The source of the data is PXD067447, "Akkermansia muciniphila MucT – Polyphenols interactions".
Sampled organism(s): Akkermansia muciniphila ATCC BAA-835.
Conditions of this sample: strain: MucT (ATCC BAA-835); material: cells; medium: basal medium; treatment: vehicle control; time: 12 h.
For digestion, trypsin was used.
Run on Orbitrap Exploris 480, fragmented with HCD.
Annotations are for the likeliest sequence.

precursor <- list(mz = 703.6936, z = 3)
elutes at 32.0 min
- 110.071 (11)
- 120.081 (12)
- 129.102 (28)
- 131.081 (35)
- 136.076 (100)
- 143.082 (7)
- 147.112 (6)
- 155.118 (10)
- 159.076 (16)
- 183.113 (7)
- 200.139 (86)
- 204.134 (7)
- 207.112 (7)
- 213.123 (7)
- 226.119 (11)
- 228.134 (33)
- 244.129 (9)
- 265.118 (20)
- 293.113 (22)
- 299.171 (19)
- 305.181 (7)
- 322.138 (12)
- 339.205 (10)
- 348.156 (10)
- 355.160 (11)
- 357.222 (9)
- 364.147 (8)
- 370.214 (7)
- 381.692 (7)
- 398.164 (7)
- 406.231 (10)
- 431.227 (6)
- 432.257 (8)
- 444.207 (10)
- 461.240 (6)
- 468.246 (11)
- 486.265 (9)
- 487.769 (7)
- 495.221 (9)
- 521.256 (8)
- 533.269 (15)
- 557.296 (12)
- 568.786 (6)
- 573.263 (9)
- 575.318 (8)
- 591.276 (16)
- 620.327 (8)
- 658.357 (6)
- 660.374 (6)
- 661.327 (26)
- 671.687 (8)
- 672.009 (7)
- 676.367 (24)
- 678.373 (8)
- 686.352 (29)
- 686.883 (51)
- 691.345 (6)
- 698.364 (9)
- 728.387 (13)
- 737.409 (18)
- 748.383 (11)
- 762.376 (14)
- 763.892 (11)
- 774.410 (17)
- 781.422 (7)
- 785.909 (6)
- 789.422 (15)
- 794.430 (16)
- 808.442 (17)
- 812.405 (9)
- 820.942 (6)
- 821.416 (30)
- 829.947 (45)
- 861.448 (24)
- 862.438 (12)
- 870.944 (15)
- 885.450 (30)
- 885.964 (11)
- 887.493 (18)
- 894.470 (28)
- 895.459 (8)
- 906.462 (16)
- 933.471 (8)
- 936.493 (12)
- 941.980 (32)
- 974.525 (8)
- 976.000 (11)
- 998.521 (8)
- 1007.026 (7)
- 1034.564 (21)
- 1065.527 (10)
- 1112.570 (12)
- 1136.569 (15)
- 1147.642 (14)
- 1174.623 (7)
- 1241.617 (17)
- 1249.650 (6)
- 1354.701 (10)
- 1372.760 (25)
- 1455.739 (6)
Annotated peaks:
m/z 136.08: immonium Y
m/z 686.88: y11^2+
m/z 829.95: y14^2+
m/z 131.08: a2
m/z 129.10: y1-H2O
m/z 894.47: y15^2+
m/z 1372.76: y11
m/z 1034.56: y8
m/z 737.41: y12^2+
m/z 887.49: y7
m/z 774.41: y6
m/z 159.08: b2
m/z 794.43: y13^2+
m/z 1147.64: y9
m/z 322.14: b3
m/z 120.08: immonium F
m/z 885.96: y15-NH3^2+
m/z 976.00: y16^2+
m/z 339.21: int PQL
m/z 432.26: y3
m/z 678.37: y11-NH3^2+
m/z 147.11: y1
m/z 660.37: y5
m/z 820.94: y14-H2O^2+
m/z 785.91: y13-NH3^2+
Best hit: SAYEANTPQLFLNIDREK, high
Precursor mass error: +2.4 ppm
Bond coverage: 13 of 17
Protein: Transporter, hydrophobe/amphiphile efflux-1 (HAE1) family (Amuc_2030, B2UP69)
Measured neutral mass: 2108.059 Da
Stretches of unproven order: S1-A2, P8-Q9, I14-D15, R16-E17